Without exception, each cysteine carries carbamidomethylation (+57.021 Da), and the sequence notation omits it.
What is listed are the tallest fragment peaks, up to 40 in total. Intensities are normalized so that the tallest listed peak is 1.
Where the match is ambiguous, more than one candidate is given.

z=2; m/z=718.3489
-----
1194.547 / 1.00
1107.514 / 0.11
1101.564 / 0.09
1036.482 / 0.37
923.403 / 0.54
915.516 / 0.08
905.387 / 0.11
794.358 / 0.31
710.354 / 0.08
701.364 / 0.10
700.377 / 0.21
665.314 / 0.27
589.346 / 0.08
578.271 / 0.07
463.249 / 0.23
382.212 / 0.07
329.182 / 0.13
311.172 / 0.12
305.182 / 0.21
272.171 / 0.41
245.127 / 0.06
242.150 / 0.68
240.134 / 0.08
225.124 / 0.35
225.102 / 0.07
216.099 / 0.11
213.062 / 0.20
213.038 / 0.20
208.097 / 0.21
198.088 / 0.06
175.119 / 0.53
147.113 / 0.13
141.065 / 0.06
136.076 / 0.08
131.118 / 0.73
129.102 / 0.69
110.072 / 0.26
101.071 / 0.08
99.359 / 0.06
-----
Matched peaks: 147.11 -> y1+, 305.18 -> y3+, 463.25 -> y5+, 578.27 -> y6+, 665.31 -> y7+, 794.36 -> y8+, 923.40 -> y9+, 1036.48 -> y10+, 1107.51 -> y11+, 1194.55 -> y12+, 242.15 -> b2+, 329.18 -> b3+, 129.10 -> y1-H2O+, 905.39 -> y9-H2O+, 225.12 -> b2-NH3+, 311.17 -> b3-H2O+, 382.21 -> b4-H2O+, 198.09 -> internal QS-H2O, 216.10 -> internal QS, 101.07 -> Q immonium
Best hit: LQSALEESDSASAK
Confidence in the match: 0.99
PTMs: none
Molecular formula: C58H98N16O26
Theoretical neutral mass: 1434.6838 Da
Error: -0.4 ppm
Bonds covered: 10 of 13
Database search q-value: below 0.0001
Protein match: Uncharacterized protein (DPMN_088340, A0A9D4QX75)
Organism: Dreissena polymorpha
Observed mass: 1434.683 Da

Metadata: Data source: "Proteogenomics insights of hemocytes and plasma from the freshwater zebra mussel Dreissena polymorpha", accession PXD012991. Species: Dreissena polymorpha. Peptides were generated by digestion with trypsin. Data were collected on Q Exactive.